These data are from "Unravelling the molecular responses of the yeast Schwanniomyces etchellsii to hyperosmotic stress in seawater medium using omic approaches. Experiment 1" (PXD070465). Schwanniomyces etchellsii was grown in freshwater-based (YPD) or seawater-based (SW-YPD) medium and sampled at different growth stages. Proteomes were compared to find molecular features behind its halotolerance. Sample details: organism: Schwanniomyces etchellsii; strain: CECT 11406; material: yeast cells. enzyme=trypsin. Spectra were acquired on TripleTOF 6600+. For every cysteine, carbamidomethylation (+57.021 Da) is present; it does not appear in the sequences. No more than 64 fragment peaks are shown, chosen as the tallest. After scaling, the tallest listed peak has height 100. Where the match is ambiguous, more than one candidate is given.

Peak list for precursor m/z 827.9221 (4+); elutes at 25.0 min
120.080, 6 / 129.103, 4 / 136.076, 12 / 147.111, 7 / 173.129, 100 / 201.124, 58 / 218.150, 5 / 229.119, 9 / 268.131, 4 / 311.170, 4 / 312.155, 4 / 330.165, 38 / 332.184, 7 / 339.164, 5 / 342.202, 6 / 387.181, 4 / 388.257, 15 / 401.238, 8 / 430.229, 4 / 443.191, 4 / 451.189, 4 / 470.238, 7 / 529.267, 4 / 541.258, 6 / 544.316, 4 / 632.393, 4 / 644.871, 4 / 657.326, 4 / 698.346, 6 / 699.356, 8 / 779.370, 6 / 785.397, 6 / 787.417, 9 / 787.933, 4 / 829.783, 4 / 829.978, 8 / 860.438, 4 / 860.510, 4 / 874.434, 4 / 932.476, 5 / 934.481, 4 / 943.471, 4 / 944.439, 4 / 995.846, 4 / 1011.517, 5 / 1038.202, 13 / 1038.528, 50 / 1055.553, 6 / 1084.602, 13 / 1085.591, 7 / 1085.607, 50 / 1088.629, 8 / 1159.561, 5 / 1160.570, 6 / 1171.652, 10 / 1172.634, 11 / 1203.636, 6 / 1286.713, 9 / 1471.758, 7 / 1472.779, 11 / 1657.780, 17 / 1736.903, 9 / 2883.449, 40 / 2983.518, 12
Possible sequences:
1. TVEVGAQNVFDKASGAYTGEISPEQVKDLGAK (probable)
Modifications: none
Formula: C144H230N38O51
Precursor mass error: +0.6 ppm
Matched intensity: 39%
Cleavages seen: 8 of 31
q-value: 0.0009
Fragment matches:
imm(F) 120.080
y1-18 129.103
imm(Y) 136.076
y1 147.111
a2 173.129
b2 201.124
y2 218.150
b3-18 312.155
b3 330.165
y4 388.257
b16-17^2+ 779.370
y10 1084.602
b11 1160.570
y11 1171.652